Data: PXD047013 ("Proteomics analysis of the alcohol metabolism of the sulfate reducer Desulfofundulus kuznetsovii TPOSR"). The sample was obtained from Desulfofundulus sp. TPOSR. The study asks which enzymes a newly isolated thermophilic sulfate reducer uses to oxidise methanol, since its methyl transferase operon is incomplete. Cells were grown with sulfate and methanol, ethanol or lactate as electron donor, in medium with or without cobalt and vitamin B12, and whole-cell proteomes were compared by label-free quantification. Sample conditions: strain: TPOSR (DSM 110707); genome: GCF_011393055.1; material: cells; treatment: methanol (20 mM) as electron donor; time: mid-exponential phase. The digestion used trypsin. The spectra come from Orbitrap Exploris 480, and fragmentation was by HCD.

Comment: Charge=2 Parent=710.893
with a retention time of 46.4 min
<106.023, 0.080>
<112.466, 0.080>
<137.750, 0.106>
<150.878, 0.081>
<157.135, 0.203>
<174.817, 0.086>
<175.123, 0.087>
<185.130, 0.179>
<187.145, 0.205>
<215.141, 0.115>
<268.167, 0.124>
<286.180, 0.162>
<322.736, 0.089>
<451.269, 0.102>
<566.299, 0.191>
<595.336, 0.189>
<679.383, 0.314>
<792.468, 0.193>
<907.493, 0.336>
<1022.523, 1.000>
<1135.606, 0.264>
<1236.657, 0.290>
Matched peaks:
175.123: y1
451.269: y3
566.299: y4
679.383: y5
1022.523: y8
1135.606: y9
1236.657: y10
185.130: b2
286.180: b3
268.167: b3-H2O
157.135: a2
187.145: internal-TL-CO
215.141: internal-TL
ID: LATLEDVIDIYR
Conf.: very high
Modified residues: none
Intensity explained: 72%
Bond coverage: 7 of 11
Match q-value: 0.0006
Order not fixed by the main ion series: L1-A2, E5-V7, I10-Y11